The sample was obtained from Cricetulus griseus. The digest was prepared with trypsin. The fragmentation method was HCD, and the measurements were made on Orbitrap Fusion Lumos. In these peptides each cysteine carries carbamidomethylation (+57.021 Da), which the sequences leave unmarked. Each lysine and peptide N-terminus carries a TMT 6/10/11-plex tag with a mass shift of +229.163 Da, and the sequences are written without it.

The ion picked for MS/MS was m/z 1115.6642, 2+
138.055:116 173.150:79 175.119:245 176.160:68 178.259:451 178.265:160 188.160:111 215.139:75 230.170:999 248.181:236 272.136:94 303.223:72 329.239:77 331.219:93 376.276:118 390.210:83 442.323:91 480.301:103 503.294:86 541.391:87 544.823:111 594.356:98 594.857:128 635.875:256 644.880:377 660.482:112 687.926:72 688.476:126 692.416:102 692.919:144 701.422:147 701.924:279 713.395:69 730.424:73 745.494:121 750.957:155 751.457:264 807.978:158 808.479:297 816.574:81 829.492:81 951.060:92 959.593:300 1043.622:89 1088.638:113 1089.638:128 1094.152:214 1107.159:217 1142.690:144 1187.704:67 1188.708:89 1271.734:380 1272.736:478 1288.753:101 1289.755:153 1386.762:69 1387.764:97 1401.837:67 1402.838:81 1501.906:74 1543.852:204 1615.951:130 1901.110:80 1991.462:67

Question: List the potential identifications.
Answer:
- TKGVDEVTIVNILTNR (prob. 99%)

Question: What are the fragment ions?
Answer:
175.119,y1
215.139,internal-TI
230.170,whole tag
272.136,y2-17
303.223,a1
331.219,b1
390.210,y3
503.294,y4
635.875,b8-18(2+)
644.880,b8(2+)
660.482,a2
688.476,b2
692.416,b9-18(2+)
692.919,b9-18(2+) M+1
701.422,b9(2+)
713.395,y6-17
730.424,y6
745.494,b3
750.957,b10(2+)
751.457,b10(2+) M+1
807.978,b11(2+)
808.479,b11(2+) M+1
829.492,y7
959.593,b5
1043.622,y9
1088.638,b6
1089.638,b6 M+1
1107.159,p-17(2+)
1142.690,y10
1187.704,b7
1188.708,b7 M+1
1271.734,y11
1272.736,y11 M+1
1288.753,b8
1289.755,b8 M+1
1386.762,y12
1387.764,y12 M+1
1401.837,b9
1402.838,b9 M+1

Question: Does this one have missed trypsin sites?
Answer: 1 skipped, after K2.

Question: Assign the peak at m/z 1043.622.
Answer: You are looking at y9 at m/z 1043.622, which corresponds to the last 9 residues (TIVNILTNR), charge 1+.

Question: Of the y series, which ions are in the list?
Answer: y1, y3, y4, y6, y7, y9, y10, y11 and y12.